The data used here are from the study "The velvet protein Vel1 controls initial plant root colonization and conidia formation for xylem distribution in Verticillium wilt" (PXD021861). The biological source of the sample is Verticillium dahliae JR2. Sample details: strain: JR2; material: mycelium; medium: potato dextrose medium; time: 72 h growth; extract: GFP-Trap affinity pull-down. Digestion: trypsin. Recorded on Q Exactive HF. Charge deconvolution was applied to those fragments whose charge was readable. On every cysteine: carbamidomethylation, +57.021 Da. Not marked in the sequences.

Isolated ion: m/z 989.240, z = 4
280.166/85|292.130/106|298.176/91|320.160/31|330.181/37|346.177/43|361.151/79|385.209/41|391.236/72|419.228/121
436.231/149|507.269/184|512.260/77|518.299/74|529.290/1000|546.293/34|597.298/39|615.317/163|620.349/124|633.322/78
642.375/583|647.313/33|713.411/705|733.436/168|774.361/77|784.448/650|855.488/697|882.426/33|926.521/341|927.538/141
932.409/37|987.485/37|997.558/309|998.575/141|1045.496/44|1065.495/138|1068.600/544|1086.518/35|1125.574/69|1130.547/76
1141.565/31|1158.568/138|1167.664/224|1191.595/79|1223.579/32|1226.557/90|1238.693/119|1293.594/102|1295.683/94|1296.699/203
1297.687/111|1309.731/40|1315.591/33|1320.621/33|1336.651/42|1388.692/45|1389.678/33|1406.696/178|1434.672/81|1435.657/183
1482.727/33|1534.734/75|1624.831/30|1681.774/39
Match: TFPVTSPGTNQYLYQSASAQTSDAEAAVAAAAAALPAWR (prob. 0.90)
PTMs: none; Molecular formula: C175H265N47O58; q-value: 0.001; Precursor neutral mass: 3952.931 Da; Stretches of unproven order: T1-P3, V4-T5, P7-Q11, Y14-S22, D23-E25, P36-R39
Peaks accounted for: 280.166: int(PVT-H2O) | 292.130: int(QY) | 298.176: int(PVT) | 346.177: b3+ | 385.209: int(PVTS) | 512.260: y4-NH3+ | 518.299: a5+ | 529.290: y4+ | 546.293: b5+ | 615.317: b6-H2O+ | 633.322: b6+ | 642.375: y5+ | 713.411: y6+ | 784.448: y7+ | 855.488: y8+ | 926.521: y9+ | 997.558: y10+ | 1068.600: y11+ | 1130.547: b11+ | 1167.664: y12+ | 1238.693: y13+ | 1293.594: b12+ | 1309.731: y14+ | 1388.692: b13-H2O+ | 1389.678: b13-NH3+ | 1406.696: b13+ | 1624.831: y17+